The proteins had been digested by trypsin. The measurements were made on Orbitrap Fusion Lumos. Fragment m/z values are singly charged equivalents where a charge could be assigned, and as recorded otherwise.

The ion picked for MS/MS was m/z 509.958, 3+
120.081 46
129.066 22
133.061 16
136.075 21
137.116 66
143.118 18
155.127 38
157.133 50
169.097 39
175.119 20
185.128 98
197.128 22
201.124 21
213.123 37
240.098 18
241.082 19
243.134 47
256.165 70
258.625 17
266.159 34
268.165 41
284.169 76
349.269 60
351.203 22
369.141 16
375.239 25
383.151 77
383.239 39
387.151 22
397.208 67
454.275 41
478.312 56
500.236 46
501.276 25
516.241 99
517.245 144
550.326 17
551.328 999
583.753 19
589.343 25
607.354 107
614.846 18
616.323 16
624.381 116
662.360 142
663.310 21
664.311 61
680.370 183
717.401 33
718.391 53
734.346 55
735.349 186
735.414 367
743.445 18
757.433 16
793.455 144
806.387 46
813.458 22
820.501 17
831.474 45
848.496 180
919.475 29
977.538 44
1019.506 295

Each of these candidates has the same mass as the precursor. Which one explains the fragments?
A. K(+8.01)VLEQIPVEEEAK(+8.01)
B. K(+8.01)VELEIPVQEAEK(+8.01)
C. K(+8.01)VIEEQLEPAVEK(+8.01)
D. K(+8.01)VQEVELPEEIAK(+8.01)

The answer is C, K(+8.01)VIEEQLEPAVEK(+8.01).

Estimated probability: 99%
Peak annotations: 137.116 y1-H2O | 155.127 y1 | 169.097 int. PA | 243.134 int. IE | 266.159 y2-H2O | 268.165 int. PAV | 284.169 y2 | 349.269 b3 | 369.141 int. EEQ-H2O | 383.239 y3 | 387.151 int. EEQ | 397.208 int. EPAV | 454.275 y4 | 478.312 b4 | 500.236 int. IEEQ | 551.328 y5 | 589.343 b5-H2O | 607.354 b5 | 662.360 y6-H2O | 680.370 y6 | 717.401 b6-H2O | 718.391 b6-NH3 | 735.414 b6 | 793.455 y7 | 820.501 a7 | 831.474 b7-NH3 | 848.496 b7 | 977.538 b8